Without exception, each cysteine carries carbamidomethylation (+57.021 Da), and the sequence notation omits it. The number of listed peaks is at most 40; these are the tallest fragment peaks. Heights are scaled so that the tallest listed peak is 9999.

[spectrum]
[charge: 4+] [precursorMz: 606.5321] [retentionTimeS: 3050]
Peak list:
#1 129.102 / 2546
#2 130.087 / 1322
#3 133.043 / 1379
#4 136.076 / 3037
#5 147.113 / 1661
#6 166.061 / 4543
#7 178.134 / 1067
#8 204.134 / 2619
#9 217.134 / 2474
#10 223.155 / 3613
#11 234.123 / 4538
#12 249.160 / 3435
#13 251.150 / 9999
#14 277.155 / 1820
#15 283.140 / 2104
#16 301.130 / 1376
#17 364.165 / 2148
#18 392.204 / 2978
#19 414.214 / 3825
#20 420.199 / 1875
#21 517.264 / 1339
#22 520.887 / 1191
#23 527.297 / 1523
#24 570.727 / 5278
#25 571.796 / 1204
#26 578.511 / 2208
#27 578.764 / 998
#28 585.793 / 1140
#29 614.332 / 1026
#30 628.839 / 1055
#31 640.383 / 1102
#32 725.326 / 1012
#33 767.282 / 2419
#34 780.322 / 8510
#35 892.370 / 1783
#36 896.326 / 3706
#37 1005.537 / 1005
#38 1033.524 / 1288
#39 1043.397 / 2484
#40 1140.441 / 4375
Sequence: LHYLISHPGQHPFECNECGK (99%)
Calculated mass: 2422.0947 Da | Error: +1.9 ppm | Bond coverage: 12 of 19 | Residues the ladder does not order: L1-H2, S6-H7, P8-H11, C15-E17
Peak annotations:
| m/z | ion |
|---|---|
| 251.150 | b2 |
| 780.322 | y13^2 |
| 570.727 | y9^2 |
| 1140.441 | y9 |
| 414.214 | b3 |
| 896.326 | y7 |
| 223.155 | a2 |
| 249.160 | internal-YL-28 |
| 136.076 | Imm-Y |
| 204.134 | y2 |
| 129.102 | y1-18 |
| 1043.397 | y8 |
| 767.282 | y6 |
| 364.165 | y3 |
| 283.140 | internal-PGQ |
| 420.199 | internal-HPGQ |
| 277.155 | internal-YL |
| 892.370 | y15^2 |
| 147.113 | y1 |
| 527.297 | b4 |
| 133.043 | Imm-C(cam) |
| 301.130 | internal-HY |
| 130.087 | y1-17 |
| 640.383 | b5 |

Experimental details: The sample originates from Trichoplusia ni. Sample conditions: strain: High Five cells; material: purified recombinant human UBR4/KCMF1/CALM1 complex with copurified insect proteins; extract: HisTrap affinity and size-exclusion purification. Proteolysis: trypsin. Instrument and fragmentation method: Orbitrap Exploris 480, HCD.